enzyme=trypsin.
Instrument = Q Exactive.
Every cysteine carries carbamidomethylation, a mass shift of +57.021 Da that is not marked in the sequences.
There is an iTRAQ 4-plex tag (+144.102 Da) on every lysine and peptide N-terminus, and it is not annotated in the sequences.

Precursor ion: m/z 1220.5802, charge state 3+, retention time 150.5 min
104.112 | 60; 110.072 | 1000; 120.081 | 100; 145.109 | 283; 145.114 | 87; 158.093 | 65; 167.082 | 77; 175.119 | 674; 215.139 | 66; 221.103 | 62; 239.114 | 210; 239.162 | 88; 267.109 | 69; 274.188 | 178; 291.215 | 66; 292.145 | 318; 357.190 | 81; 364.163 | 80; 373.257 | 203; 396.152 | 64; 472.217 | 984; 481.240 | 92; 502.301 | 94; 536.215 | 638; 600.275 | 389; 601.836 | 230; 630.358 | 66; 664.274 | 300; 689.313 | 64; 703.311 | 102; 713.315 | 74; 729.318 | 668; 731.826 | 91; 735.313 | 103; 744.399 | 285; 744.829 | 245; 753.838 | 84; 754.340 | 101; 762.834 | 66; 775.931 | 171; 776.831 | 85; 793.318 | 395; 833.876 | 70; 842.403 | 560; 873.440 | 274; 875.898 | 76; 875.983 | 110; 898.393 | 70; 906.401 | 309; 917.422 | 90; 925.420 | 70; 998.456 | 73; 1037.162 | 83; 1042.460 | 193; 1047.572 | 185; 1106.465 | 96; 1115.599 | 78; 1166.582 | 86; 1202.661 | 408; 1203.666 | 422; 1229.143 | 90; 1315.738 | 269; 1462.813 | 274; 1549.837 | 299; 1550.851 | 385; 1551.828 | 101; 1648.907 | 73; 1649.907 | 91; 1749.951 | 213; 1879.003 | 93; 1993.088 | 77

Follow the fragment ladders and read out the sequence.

In neutral form, the 3+ precursor at m/z 1220.5802 has a mass of 3658.719 Da.

y ladder, starting at 19.018 for water plus a proton, read from the C-terminus:
y1 175.119: +156.101 = R
y2 274.188: +99.069 = V
y3 373.257: +99.069 = V
y4 502.301: +129.044 = E
y5 630.358: +128.057 = Q
y6 744.399: +114.041 = N
y7 873.440: +129.041 = E
y9 1202.661: +329.221 = tentatively G + K(+144.10), order unknown
y10 1315.738: +113.077 = L/I
y11 1462.813: +147.075 = F
y12 1549.837: +87.024 = S
y13 1648.907: +99.070 = V
y14 1749.951: +101.044 = T
y15 1879.003: +129.052 = E
End of the y ladder to MH+: 1780.72 = a stretch of undetermined residues

b series | from N-terminus | start H+ (1.007):
b1 292.145: +291.138 = M(+15.99) with the terminal +144.10
b3 536.215: +244.070 = tentatively D + E, or M(+15.99) + P, order unknown
b4 664.274: +128.059 = Q
b5 793.318: +129.044 = E
b6 906.401: +113.083 = L/I

From b 906.401, y 1879.003 and the neutral mass: 875.33 = a stretch of undetermined residues

So far the sequence reads M(+15.99){244.070}QEL{875.33}ETVSFL{329.221}ENQEVVR, with masses in place of the unread parts. Leu and Ile weigh the same, so both are written L.

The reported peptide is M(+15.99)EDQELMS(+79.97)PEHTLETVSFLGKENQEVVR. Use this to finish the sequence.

ED weighs 244.070, for the gap of 244.070.
MS(+79.97)PEHTL weighs 875.325, for the gap of 875.33.
GK(+144.10) weighs 329.218, for the gap of 329.221.
The peptide's calculated mass is 3658.714 Da.

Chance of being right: 0.99
Peak labels:
175.119 y1
274.188 y2
373.257 y3
502.301 y4
630.358 y5
744.399 y6
873.440 y7
1202.661 y9
601.836 y9++
1315.738 y10
1462.813 y11
1549.837 y12
1648.907 y13
1749.951 y14
1879.003 y15
1115.599 y18++
292.145 b1
536.215 b3
664.274 b4
793.318 b5
906.401 b6
158.093 y1-NH3
357.190 b2-CH4SO
472.217 b3-CH4SO
600.275 b4-CH4SO
729.318 b5-CH4SO
842.403 b6-CH4SO
1106.465 b8-H3PO4
735.313 b11-H3PO4++
215.139 internal TL
221.103 internal HT-H2O
239.114 internal HT
267.109 internal EH
364.163 internal PEH
481.240 internal EHTL
110.072 imm H
120.081 imm F
145.109 whole tag
1203.666 y9 iso1
1550.851 y12 iso1
1649.907 y13 iso1